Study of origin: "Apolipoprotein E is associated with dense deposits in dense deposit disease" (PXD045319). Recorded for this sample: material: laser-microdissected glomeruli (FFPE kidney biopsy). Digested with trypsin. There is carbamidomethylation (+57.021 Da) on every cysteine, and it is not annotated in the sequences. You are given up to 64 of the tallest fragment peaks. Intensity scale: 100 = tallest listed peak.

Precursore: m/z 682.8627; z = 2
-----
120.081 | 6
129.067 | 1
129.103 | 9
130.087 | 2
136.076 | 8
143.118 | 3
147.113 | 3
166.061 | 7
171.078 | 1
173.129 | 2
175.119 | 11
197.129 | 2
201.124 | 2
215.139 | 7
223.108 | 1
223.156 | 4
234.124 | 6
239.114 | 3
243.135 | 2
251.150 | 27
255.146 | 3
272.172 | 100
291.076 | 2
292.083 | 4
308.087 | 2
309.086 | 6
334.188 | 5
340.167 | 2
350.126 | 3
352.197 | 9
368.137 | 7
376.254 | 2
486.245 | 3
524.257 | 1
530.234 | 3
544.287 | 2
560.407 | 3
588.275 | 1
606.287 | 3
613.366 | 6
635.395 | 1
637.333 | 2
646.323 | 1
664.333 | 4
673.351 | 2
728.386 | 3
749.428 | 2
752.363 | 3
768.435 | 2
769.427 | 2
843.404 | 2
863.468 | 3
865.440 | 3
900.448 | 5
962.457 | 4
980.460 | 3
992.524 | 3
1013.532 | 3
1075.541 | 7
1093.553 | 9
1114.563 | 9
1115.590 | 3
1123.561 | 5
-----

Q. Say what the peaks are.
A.
* 272.172 = y2
* 251.150 = b2
* 175.119 = y1
* 352.197 = b3
* 1114.563 = y10
* 1093.553 = b10
* 215.139 = internal TL
* 1075.541 = b10-H2O
* 613.366 = y5
* 900.448 = y8
* 334.188 = b3-H2O
* 223.156 = a2
* 1013.532 = y9
* 239.114 = internal HT
* 728.386 = y6
* 752.363 = b7
* 255.146 = y2-NH3
* 865.440 = b8
* 197.129 = internal TL-H2O
* 843.404 = y7
* 637.333 = b6

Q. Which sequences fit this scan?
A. LHTLGDN[Deamidated]LLDPR, 99%

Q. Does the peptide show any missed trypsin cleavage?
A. None were missed.

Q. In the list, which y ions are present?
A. y1, y2, y5, y6, y7, y8, y9 and y10.

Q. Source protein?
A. Laminin subunit beta-2 (LAMB2, P55268), residues 252 to 263.

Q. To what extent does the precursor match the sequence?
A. m/z calculated: 682.8621. Resulting error: +0.9 ppm.